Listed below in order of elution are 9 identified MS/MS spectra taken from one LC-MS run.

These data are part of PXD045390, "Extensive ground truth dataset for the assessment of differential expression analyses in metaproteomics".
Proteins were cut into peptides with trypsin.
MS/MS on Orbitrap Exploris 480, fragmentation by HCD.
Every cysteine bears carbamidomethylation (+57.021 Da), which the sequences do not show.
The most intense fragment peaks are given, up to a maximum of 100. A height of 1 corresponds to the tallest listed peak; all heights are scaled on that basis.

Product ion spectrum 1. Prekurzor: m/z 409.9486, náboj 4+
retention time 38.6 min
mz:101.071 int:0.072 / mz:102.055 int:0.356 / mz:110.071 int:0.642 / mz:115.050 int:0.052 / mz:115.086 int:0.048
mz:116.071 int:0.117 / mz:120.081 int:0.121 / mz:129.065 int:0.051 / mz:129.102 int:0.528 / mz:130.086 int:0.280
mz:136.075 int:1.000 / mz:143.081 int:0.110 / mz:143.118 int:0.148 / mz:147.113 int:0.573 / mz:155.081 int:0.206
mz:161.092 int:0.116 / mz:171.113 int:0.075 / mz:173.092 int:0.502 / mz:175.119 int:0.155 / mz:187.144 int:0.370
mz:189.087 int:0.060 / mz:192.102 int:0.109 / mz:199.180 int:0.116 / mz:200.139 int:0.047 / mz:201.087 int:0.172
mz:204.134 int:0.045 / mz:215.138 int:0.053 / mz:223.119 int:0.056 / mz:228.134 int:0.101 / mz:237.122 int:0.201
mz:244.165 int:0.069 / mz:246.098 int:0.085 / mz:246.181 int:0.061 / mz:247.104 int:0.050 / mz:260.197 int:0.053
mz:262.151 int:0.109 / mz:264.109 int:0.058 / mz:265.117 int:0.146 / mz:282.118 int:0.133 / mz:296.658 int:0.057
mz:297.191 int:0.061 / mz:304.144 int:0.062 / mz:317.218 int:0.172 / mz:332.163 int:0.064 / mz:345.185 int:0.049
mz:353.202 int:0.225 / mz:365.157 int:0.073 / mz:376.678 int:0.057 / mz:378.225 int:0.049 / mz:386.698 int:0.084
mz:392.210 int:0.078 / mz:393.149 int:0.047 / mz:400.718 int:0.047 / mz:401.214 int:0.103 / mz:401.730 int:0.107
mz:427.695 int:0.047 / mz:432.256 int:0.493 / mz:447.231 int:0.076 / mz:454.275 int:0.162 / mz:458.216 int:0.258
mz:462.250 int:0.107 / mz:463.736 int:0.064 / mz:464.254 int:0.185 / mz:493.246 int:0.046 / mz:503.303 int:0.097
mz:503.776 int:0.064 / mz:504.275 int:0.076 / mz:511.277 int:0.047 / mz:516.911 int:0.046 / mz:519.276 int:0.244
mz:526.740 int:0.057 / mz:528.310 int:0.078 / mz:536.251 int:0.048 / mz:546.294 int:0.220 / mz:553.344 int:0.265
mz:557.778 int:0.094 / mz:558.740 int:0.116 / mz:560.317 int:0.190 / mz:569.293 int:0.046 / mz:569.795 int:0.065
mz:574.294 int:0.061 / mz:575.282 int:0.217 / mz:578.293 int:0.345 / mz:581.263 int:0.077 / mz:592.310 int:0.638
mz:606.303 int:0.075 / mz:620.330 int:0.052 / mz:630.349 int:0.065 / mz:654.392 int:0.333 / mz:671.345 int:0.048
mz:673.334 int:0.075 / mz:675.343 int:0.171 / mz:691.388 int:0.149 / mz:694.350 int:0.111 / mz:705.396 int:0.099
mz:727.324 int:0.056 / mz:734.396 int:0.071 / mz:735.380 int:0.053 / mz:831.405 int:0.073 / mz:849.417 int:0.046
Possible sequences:
- AEGSHPGGIHIEM[Oxidation]TGK - fairly high, 90%
PTMs: oxidation on M13
Calculated monoisotopic mass: 1635.7675 Da
Backbone bonds with an ion: 7 of 15
Neutral mass: 1635.765 Da
Stretches of unproven order: A1-E2, G3-H5, P6-I9, E12-T14
What each peak is: y1 +K at 147.113, y2 +G at 204.134, y5 +EM[Oxidation]T at 581.263, y6 +I at 694.350, y7 +H at 831.405, y11++ at 578.293, b2 +AE at 201.087, y1-H2O at 129.102, y1-NH3 at 130.086, y6-CH4SO at 630.349, y8-H2O++ at 463.736, y11-CH4SO++ at 546.294, y11-H2O++ at 569.293, a2 at 173.092, int GGI at 228.134, int GSH-H2O at 264.109, int GSH at 282.118, immonium E at 102.055, immonium H at 110.071

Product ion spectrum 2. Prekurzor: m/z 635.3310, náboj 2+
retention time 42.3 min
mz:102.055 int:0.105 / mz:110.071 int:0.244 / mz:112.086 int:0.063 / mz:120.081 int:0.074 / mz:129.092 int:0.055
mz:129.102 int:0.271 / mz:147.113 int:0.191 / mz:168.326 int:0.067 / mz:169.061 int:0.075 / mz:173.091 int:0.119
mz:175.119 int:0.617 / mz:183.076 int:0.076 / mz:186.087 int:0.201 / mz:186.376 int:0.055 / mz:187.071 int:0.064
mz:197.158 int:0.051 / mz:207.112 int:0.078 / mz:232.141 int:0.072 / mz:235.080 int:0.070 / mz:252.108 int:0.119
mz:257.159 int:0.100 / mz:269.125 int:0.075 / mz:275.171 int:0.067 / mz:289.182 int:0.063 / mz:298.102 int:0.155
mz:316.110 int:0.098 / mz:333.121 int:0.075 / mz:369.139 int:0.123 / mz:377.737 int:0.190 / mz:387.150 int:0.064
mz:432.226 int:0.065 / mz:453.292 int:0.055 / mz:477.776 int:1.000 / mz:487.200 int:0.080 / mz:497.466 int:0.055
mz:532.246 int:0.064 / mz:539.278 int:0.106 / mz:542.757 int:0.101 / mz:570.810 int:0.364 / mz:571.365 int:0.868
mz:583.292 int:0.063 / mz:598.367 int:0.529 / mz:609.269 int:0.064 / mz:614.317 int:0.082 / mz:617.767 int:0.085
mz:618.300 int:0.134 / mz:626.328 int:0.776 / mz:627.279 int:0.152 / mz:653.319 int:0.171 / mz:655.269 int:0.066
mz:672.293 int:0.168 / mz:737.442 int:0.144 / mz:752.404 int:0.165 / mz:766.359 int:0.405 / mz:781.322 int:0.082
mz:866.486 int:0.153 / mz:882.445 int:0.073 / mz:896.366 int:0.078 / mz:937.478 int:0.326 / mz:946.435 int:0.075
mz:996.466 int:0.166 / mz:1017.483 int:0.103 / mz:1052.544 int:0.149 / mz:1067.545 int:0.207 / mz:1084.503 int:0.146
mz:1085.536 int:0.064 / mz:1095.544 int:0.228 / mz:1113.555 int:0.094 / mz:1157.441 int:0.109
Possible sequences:
- EADAERPLNVR - high, 99%
PTMs: none
Calculated monoisotopic mass: 1268.6473 Da
Backbone bonds with an ion: 7 of 10
Neutral mass: 1268.647 Da
Stretches of unproven order: A2-D3, P7-N9
What each peak is: y1 +R at 175.119, y5 at 598.367, y6++ +R at 377.737, y8++ +AE at 477.776, y10++ +AD at 570.810, b3 +EAD at 316.110, b4 +A at 387.150, b6 +ER at 672.293, b9 +PLN at 996.466, b10 +V at 1095.544, y2-NH3 at 257.159, y6-NH3 at 737.442, y7-NH3 at 866.486, y9-NH3 at 1052.544, b2-H2O at 183.076, b3-H2O at 298.102, b4-H2O at 369.139, b6-NH3 at 655.269, a1 at 102.055, a2 at 173.091, a10 at 1067.545, precursor-H2O++ at 626.328, int AD at 187.071, immonium R-NH3 at 112.086

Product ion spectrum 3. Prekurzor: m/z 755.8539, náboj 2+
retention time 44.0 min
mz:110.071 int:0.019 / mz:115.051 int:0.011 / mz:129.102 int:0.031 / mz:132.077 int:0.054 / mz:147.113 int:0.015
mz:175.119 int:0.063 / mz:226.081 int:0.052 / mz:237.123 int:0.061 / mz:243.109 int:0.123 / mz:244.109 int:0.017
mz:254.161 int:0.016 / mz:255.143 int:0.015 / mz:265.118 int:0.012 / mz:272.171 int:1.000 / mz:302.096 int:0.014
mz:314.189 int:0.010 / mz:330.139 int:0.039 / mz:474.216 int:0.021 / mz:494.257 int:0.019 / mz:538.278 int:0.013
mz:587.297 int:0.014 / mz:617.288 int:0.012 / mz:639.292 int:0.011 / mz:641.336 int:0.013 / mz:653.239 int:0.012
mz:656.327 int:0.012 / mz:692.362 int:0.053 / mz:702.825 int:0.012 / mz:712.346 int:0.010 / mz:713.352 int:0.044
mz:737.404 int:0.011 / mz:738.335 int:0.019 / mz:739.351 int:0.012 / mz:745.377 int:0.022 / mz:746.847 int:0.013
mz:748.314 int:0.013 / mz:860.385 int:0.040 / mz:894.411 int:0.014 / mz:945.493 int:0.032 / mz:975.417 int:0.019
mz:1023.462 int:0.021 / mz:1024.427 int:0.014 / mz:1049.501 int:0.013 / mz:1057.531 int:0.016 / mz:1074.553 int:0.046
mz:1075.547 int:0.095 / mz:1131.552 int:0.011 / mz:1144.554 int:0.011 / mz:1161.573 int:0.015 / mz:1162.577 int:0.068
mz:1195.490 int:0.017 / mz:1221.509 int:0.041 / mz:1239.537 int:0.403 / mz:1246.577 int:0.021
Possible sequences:
- TYDGESLKETDPR - high, 99%
PTMs: none
Calculated monoisotopic mass: 1509.6947 Da
Backbone bonds with an ion: 10 of 12
Neutral mass: 1509.693 Da
Stretches of unproven order: T1-Y2, T10-D11
What each peak is: y1 +R at 175.119, y2 +P at 272.171, y5 +ETD at 617.288, y6 +K at 745.377, y8 +SL at 945.493, y9 +E at 1074.553, y10 +G at 1131.552, y11 +D at 1246.577, b2 +TY at 265.118, b6 at 653.239, b8 +LK at 894.411, b9 +E at 1023.462, b11 +TD at 1239.537, y2-H2O at 254.161, y2-NH3 at 255.143, b7-H2O at 748.314, b11-H2O at 1221.509, a2 at 237.123, precursor-H2O++ at 746.847, int DGE at 302.096, int KETD at 474.216

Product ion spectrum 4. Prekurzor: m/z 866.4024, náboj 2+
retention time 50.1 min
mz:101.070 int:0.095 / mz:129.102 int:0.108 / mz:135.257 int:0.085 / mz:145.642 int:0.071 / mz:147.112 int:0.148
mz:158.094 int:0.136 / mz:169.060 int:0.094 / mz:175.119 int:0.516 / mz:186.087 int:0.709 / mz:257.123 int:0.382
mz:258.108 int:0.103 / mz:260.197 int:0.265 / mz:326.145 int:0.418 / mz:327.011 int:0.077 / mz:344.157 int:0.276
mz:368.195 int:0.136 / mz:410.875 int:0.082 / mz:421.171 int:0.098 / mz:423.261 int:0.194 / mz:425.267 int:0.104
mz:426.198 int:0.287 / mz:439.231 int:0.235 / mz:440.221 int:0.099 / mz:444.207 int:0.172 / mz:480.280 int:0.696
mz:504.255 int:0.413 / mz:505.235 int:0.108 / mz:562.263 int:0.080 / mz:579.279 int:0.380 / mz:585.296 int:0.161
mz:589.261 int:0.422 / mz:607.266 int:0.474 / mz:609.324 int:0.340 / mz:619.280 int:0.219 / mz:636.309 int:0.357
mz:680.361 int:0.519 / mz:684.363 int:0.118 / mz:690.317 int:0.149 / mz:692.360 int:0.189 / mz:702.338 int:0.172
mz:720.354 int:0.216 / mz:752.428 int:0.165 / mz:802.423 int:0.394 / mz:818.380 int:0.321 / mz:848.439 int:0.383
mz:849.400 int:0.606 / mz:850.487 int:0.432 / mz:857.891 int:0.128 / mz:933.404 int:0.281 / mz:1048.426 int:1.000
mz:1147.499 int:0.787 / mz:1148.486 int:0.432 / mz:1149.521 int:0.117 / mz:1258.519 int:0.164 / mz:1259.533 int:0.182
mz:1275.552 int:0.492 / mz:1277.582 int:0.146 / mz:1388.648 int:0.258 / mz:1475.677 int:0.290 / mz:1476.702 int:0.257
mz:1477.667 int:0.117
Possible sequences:
- NAASLQVDDQADGSGQR - high, 99%
PTMs: none
Calculated monoisotopic mass: 1730.7820 Da
Backbone bonds with an ion: 12 of 16
Neutral mass: 1730.790 Da
Stretches of unproven order: N1-A2, G13-Q16
What each peak is: y1 +R at 175.119, y5 at 504.255, y6 +D at 619.280, y7 +A at 690.317, y8 +Q at 818.380, y9 +D at 933.404, y10 +D at 1048.426, y11 +V at 1147.499, y12 +Q at 1275.552, y13 +L at 1388.648, y14 +S at 1475.677, b2 +NA at 186.087, b3 +A at 257.123, b4 +S at 344.157, b6 +LQ at 585.296, b7 +V at 684.363, y12-NH3 at 1258.519, b2-NH3 at 169.060, b4-H2O at 326.145, b5-H2O at 439.231, b5-NH3 at 440.221, a2 at 158.094, precursor-NH3++ at 857.891, immonium Q at 101.070, y12-NH3 M+1 at 1259.533

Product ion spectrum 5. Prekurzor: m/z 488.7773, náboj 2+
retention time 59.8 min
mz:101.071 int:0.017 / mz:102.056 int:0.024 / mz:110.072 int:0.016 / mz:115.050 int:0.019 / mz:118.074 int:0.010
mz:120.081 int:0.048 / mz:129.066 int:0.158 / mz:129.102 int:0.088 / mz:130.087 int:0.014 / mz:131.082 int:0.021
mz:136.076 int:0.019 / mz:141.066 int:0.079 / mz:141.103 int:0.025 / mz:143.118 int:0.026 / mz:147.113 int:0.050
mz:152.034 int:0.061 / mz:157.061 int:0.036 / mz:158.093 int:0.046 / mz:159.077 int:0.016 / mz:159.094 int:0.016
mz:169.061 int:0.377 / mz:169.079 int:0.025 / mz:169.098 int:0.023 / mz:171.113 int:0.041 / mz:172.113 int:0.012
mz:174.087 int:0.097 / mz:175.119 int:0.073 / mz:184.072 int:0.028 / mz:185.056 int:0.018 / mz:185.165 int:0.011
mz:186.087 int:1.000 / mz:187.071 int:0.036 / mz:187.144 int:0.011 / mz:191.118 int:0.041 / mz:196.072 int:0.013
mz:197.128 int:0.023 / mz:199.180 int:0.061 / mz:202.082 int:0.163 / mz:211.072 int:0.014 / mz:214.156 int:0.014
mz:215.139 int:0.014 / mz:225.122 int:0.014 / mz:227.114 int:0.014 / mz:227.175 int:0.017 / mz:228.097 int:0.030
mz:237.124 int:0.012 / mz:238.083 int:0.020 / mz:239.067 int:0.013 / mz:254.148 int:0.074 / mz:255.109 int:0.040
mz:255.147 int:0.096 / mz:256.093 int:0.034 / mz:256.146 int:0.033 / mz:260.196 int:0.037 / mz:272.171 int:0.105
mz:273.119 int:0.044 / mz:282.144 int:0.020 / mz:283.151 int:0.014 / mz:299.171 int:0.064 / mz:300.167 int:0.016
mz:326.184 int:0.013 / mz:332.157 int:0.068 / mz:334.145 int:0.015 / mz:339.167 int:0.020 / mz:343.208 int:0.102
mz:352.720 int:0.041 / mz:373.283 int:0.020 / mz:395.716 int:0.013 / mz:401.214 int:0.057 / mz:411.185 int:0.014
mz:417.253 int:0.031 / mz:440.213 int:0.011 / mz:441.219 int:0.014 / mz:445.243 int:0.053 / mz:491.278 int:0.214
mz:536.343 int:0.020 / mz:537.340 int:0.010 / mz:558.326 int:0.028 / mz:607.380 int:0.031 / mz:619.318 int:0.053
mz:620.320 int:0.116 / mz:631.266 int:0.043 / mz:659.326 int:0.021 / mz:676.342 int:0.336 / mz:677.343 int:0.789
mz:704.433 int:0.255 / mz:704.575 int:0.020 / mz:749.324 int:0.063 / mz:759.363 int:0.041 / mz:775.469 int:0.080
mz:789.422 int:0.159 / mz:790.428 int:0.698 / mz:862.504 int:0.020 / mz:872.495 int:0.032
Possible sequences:
- NSAPAYILK - fairly high, 90%
PTMs: none
Calculated monoisotopic mass: 975.5389 Da
Backbone bonds with an ion: 8 of 8
Neutral mass: 975.540 Da
Stretches of unproven order: none
What each peak is: y1 +K at 147.113, y2 +L at 260.196, y3 +I at 373.283, y4 +Y at 536.343, y5 +A at 607.380, y6 +P at 704.433, y6++ at 352.720, y7 +A at 775.469, y8 +S at 862.504, b2 +NS at 202.082, b3 +A at 273.119, y1-H2O at 129.102, y1-NH3 at 130.087, b2-H2O at 184.072, b2-NH3 at 185.056, b3-H2O at 255.109, b3-NH3 at 256.093, a2 at 174.087, immonium Y at 136.076
Another precursor seems to contribute: GQLGEFAPR, charge 2, m/z 487.75; its peaks: y1 at 175.119, b2 at 186.087, y2 at 272.171, b3 at 299.171, y3 at 343.208, y5 at 619.318, y6 at 676.342, y7 at 789.422

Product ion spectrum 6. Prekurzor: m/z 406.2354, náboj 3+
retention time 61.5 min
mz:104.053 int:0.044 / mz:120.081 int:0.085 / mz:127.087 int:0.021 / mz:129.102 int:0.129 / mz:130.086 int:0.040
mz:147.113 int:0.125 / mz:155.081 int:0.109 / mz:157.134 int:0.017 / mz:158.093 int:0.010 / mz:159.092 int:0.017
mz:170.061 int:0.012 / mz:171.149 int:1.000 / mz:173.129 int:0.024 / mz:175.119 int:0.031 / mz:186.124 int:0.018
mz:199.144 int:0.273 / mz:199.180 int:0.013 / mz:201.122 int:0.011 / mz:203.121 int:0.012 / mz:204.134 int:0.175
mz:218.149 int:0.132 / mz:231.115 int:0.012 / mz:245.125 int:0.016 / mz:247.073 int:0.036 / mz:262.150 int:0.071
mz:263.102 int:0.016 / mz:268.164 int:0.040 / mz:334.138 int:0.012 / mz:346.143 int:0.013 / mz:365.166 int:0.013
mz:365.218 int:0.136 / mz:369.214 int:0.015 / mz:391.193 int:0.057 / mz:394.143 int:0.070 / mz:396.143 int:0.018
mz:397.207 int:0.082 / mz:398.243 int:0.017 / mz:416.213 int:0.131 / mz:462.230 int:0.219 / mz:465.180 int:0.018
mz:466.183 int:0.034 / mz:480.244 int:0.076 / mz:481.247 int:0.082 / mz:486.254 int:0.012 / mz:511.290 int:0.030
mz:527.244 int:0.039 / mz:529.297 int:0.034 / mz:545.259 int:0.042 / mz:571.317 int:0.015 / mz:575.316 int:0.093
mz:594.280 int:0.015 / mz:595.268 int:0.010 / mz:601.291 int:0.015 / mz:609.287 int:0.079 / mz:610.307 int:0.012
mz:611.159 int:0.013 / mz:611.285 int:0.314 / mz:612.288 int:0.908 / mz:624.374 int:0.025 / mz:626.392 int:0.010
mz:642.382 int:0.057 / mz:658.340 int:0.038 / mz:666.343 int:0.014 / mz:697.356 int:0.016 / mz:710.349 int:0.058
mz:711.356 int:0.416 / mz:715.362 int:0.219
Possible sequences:
- AKLDTLLAESR - fairly high, 90%
PTMs: none
Calculated monoisotopic mass: 1215.6823 Da
Backbone bonds with an ion: 6 of 10
Neutral mass: 1215.684 Da
Stretches of unproven order: A1-T5
What each peak is: y1 +R at 175.119, y2 +S at 262.150, y3 +E at 391.193, y4 +A at 462.230, y5 +L at 575.316, b5 at 529.297, b6 +L at 642.382, y1-NH3 at 158.093, y2-NH3 at 245.125, b5-H2O at 511.290, b6-H2O at 624.374
Another precursor seems to contribute: VVMDFAK, charge 2, m/z 405.22; its peaks: y1 at 147.113, b2 at 199.144, y2 at 218.149, y3 at 365.218, y4 at 480.244, y5 at 611.285, y6 at 710.349

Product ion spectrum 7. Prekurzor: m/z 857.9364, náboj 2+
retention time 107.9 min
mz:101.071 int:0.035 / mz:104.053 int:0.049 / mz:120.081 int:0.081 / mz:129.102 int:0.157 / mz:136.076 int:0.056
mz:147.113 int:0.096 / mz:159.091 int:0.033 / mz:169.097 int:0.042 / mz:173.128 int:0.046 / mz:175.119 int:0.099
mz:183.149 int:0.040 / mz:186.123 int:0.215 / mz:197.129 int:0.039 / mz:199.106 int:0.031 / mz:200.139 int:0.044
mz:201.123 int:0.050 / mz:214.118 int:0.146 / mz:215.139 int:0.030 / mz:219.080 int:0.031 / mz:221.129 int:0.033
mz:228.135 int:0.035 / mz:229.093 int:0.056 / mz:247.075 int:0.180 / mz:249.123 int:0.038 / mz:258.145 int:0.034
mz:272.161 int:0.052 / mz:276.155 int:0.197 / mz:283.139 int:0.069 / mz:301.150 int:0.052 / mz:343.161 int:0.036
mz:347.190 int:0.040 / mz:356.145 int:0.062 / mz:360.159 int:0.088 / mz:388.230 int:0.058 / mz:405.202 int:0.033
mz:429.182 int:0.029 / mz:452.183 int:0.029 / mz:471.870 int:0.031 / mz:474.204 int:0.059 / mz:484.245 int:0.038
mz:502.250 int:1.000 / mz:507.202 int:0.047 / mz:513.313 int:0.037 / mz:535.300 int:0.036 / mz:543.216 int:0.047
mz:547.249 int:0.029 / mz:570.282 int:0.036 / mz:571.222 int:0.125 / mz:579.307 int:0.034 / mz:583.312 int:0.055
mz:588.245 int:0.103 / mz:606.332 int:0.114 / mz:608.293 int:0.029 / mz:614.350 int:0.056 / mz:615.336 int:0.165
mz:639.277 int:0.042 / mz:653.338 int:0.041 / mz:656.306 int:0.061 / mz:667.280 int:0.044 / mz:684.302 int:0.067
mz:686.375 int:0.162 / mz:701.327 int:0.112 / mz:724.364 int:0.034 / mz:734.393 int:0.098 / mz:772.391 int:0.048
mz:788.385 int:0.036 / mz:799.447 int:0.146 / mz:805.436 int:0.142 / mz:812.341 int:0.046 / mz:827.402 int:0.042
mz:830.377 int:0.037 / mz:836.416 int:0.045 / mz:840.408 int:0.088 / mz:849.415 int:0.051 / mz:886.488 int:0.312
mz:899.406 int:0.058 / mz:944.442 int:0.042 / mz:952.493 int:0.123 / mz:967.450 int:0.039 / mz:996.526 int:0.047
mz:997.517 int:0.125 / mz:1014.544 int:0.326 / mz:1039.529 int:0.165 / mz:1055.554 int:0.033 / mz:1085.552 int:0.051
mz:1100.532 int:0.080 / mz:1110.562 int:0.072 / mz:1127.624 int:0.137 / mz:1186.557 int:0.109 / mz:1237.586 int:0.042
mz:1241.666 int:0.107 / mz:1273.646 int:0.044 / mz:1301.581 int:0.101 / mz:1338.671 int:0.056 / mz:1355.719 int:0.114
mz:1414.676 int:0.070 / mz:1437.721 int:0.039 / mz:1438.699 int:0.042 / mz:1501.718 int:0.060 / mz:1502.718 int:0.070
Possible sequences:
- MDINNLQSLALPEEK - high, 99%
PTMs: none
Calculated monoisotopic mass: 1713.8607 Da
Backbone bonds with an ion: 13 of 14
Neutral mass: 1713.858 Da
Stretches of unproven order: M1-D2
What each peak is: y1 +K at 147.113, y2 +E at 276.155, y3 +E at 405.202, y4 +P at 502.250, y5 +L at 615.336, y6 +A at 686.375, y7 +L at 799.447, y8 +S at 886.488, y9 +Q at 1014.544, y10 +L at 1127.624, y11 +N at 1241.666, y12 +N at 1355.719, b2 +MD at 247.075, b3 +I at 360.159, b4 +N at 474.204, b5 +N at 588.245, b6 +L at 701.327, b10 at 1100.532, y1-H2O at 129.102, y2-H2O at 258.145, y4-H2O at 484.245, y9-H2O at 996.526, y9-NH3 at 997.517, b5-NH3 at 571.222, b6-NH3 at 684.302, a2 at 219.080, precursor-NH3++ at 849.415, int SL-CO at 173.128, int IN-CO at 200.139, int SL at 201.123, int IN at 228.135, int NN at 229.093, int SLA at 272.161, int DIN at 343.161, int PEE at 356.145, immonium Q at 101.071, immonium M at 104.053

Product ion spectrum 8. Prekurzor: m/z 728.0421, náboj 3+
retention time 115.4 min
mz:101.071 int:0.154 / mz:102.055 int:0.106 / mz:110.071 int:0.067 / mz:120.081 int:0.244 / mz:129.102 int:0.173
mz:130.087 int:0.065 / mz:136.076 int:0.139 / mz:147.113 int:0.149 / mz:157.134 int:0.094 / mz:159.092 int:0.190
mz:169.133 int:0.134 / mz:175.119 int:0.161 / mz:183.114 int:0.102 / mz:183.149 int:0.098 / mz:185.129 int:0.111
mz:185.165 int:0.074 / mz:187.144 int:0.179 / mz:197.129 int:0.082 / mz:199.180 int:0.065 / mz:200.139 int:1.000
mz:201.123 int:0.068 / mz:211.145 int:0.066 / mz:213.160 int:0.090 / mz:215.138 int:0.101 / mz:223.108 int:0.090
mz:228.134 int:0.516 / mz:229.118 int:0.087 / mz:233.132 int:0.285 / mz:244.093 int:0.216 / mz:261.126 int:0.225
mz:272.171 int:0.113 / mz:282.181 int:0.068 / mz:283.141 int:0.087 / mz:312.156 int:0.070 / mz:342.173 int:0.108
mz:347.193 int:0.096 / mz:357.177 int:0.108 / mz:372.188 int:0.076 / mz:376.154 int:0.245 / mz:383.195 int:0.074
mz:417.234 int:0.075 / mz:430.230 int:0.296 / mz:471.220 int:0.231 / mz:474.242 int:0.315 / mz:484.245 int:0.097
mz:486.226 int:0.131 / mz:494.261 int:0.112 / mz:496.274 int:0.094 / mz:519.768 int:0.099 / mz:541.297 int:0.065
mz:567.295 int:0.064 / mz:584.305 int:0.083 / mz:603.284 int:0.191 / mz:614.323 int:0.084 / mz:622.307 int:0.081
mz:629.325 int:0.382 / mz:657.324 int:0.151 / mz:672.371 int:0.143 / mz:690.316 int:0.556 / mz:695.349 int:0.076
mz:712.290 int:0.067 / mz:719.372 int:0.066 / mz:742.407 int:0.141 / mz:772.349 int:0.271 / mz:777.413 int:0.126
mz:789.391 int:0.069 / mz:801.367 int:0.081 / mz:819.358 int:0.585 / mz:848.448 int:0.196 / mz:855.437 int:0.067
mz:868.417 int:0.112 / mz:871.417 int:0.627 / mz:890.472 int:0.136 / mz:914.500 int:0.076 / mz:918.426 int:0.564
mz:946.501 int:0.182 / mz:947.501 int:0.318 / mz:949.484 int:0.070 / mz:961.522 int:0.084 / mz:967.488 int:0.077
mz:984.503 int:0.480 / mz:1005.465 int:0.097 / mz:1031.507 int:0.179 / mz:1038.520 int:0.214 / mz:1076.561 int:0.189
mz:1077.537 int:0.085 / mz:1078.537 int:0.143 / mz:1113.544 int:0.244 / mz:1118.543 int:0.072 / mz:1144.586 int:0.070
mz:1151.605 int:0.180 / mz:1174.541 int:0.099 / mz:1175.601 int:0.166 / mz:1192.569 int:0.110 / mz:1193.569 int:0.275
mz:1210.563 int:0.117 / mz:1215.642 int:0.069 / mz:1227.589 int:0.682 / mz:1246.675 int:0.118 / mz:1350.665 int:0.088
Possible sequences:
- ATQANPVEGVALLVESEGGGQR - high, 99%
PTMs: none
Calculated monoisotopic mass: 2181.1026 Da
Backbone bonds with an ion: 12 of 21
Neutral mass: 2181.104 Da
Stretches of unproven order: A1-A4, P6-G9, G18-Q21
What each peak is: y1 +R at 175.119, y5 at 474.242, y6 +E at 603.284, y7 +S at 690.316, y8 +E at 819.358, y9 +V at 918.426, y10 +L at 1031.507, y11 +L at 1144.586, y12 +A at 1215.642, b4 at 372.188, b5 +N at 486.226, b9 at 868.417, b10 +V at 967.488, b11 +A at 1038.520, b12 +L at 1151.605, b3-H2O at 283.141, b13-H2O at 1246.675, int EGG at 244.093, int EGVA at 357.177, int PVEG at 383.195, immonium Q at 101.071, immonium E at 102.055
Another precursor seems to contribute: NLNEIVDYFAEK, charge 2, m/z 727.86; its peaks: y1 at 147.113, b2 at 228.134, y3 at 347.193, b4 at 471.220, y4 at 494.261, b5 at 584.305, y5 at 657.324, y6 at 772.349, y7 at 871.417, y8 at 984.503, y9 at 1113.544, y10 at 1227.589

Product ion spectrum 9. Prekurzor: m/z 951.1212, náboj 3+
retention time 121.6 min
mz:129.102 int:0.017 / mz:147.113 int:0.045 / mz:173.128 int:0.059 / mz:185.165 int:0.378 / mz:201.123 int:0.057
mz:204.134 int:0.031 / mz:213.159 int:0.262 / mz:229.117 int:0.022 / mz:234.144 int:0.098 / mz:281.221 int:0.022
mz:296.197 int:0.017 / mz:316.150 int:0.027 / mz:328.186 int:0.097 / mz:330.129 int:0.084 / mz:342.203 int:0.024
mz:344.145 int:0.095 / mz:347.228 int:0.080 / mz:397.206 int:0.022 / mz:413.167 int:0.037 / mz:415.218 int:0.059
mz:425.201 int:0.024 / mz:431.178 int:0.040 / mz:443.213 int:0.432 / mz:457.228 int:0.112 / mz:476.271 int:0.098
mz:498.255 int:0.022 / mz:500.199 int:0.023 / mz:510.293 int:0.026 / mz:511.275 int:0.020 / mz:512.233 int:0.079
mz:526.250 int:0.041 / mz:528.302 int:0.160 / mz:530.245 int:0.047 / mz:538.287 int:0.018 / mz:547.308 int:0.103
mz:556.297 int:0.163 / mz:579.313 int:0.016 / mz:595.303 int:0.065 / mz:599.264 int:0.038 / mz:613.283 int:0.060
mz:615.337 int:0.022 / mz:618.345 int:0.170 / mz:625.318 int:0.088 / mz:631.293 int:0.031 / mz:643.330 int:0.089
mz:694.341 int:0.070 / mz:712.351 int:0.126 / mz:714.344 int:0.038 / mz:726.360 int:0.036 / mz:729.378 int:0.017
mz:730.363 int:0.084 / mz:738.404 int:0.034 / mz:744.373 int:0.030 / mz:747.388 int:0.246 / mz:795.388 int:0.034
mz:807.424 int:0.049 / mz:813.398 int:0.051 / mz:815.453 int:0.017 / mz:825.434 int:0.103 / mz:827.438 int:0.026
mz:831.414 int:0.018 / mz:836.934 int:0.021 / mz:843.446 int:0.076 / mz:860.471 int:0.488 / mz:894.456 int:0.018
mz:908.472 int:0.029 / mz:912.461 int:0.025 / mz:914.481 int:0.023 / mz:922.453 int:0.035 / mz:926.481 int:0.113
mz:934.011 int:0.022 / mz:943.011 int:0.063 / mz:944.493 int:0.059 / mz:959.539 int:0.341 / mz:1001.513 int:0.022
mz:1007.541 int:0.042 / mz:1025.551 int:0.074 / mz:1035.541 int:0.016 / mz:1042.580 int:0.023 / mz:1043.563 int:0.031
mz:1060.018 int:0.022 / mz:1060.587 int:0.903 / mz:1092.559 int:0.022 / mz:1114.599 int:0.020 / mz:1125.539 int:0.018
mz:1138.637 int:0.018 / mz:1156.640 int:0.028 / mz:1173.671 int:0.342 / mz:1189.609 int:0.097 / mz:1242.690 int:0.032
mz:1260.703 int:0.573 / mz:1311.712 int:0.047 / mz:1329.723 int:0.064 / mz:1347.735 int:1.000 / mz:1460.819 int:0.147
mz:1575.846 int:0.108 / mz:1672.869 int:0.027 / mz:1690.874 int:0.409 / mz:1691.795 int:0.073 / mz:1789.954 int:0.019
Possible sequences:
- SLTDWMANEGKDVTNPGLDIDDFIGK - fairly high, 90%
PTMs: none
Calculated monoisotopic mass: 2850.3382 Da
Backbone bonds with an ion: 10 of 25
Neutral mass: 2850.342 Da
Stretches of unproven order: S1-L2, T3-N15, D22-I24
What each peak is: y1 +K at 147.113, y2 +G at 204.134, y5 +DFI at 579.313, y6 +D at 694.341, y7 +I at 807.424, y8 +D at 922.453, y9 +L at 1035.541, y10 +G at 1092.559, y11 +P at 1189.609, y11++ at 595.303, b2 +SL at 201.123, y1-H2O at 129.102, y12-H2O++ at 643.330, a2 at 173.128
Another precursor seems to contribute: IVDDLSSLTVLEAAELSK, charge 2, m/z 952.02; its peaks: b2 at 213.159, y2 at 234.144, b3 at 328.186, y3 at 347.228, b4 at 443.213, y4 at 476.271, y5 at 547.308, b5 at 556.297, y6 at 618.345, b7 at 730.363, y7 at 747.388, b8 at 843.446, y8 at 860.471, b9 at 944.493, y9 at 959.539, b10 at 1043.563, y10 at 1060.587, b11 at 1156.640, y11 at 1173.671, y12 at 1260.703, y13 at 1347.735, y14 at 1460.819, y15 at 1575.846, y16 at 1690.874